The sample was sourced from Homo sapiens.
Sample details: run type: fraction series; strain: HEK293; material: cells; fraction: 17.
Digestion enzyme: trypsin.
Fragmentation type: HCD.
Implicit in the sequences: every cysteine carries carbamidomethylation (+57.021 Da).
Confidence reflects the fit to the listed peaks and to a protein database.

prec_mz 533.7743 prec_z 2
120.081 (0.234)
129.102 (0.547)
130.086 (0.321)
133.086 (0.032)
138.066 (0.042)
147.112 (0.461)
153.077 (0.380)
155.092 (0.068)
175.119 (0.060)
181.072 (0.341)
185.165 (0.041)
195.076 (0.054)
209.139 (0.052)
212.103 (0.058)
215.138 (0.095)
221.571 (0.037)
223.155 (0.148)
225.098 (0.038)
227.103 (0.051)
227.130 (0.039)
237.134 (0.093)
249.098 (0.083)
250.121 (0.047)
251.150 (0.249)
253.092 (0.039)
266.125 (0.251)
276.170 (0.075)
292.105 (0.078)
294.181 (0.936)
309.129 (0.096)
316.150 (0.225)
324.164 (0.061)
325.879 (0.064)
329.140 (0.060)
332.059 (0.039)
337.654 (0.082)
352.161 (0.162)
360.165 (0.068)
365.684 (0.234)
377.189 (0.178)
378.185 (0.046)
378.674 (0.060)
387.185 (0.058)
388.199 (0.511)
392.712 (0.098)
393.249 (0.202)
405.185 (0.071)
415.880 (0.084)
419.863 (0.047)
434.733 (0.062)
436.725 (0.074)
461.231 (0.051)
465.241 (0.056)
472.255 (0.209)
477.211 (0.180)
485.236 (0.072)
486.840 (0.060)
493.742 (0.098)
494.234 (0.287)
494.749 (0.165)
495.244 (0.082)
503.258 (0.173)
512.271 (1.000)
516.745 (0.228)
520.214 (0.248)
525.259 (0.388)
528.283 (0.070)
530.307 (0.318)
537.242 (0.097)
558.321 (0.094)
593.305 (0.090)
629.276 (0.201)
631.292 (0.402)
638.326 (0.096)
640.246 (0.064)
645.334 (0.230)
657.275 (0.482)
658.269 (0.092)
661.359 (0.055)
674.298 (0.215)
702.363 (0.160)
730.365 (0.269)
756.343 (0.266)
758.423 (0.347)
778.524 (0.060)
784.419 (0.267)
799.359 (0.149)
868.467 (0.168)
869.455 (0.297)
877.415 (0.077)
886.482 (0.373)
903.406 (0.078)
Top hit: [+43.0058]-HQLDHVFK (secure, 99%)
Modifications: carbamylation on the N-terminus
Molecular formula: C48H71N15O13
Intensity explained: 53%
Bonds covered: 7 of 7
Species: Homo sapiens
Neutral mass: 1065.534 Da
Stretches of unproven order: none
Labelled peaks:
y1	147.112
y2	294.181
y3	393.249
y4	530.307
y5	645.334
y6	758.423
y7	886.482
b1	181.072
b2	309.129
b4	537.242
b5	674.298
b5²⁺	337.654
b6²⁺	387.185
y1-H2O	129.102
y1-NH3	130.086
y2-H2O	276.170
y7-H2O	868.467
y7-NH3	869.455
y7-H2O²⁺	434.733
b2-NH3	292.105
b3-NH3	405.185
b4-NH3	520.214
b5-NH3	657.275
b5-NH3²⁺	329.140
b6-NH3	756.343
b6-H2O²⁺	378.185
b6-NH3²⁺	378.674
b7-NH3	903.406
a1	153.077
precursor-NH3²⁺	525.259
internal-HV-CO	209.139
internal-DH-CO	225.098
internal-HV	237.134
internal-DH	253.092
internal-DHV	352.161
internal-LDHV	465.241
internal-QLDH	494.234
imm(F)	120.081